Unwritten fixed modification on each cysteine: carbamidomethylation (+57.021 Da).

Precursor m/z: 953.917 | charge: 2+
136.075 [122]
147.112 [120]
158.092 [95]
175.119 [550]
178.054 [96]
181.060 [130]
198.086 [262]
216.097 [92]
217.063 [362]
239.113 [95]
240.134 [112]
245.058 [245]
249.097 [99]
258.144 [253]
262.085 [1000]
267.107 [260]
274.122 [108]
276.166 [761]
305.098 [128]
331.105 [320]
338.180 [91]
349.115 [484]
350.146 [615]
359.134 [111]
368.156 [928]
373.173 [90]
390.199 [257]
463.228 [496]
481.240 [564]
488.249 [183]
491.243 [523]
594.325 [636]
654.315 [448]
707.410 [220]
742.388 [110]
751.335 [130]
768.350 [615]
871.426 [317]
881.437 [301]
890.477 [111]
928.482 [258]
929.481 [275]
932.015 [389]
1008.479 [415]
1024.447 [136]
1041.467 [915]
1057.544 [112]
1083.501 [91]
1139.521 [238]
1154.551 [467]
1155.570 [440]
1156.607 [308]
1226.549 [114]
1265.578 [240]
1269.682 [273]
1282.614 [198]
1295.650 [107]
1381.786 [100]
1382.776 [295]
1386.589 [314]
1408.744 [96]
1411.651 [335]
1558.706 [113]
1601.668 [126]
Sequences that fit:
* M(ox)NSFEQLCINYTNEK | 0.99
Share of listed intensity explained: 40%; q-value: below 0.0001; From protein: Myosin motor domain-containing protein (DPMN_026642, A0A9D4RDQ0); Species: Dreissena polymorpha; Observed mass: 1905.819 Da
Fragment assignments: 262.085 (b2) | 1041.467 (y8) | 768.350 (y6) | 491.243 (y4) | 349.115 (b3) | 1154.551 (y9) | 654.315 (y5) | 1411.651 (y11) | 331.105 (b3-H2O) | 881.437 (y7) | 198.086 (b2-CH4SO) | 390.199 (y3) | 258.144 (y2-H2O) | 245.058 (b2-NH3) | 1265.578 (y10-NH3) | 1282.614 (y10) | 1024.447 (y8-NH3) | 751.335 (y6-NH3) | 136.075 (imm Y) | 147.112 (y1) | 1558.706 (y12) | 373.173 (y3-NH3)

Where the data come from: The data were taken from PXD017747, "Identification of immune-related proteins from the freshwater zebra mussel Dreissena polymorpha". Sample organism: Dreissena polymorpha. The enzyme used for digestion was trypsin. Which instrument? Q Exactive HF.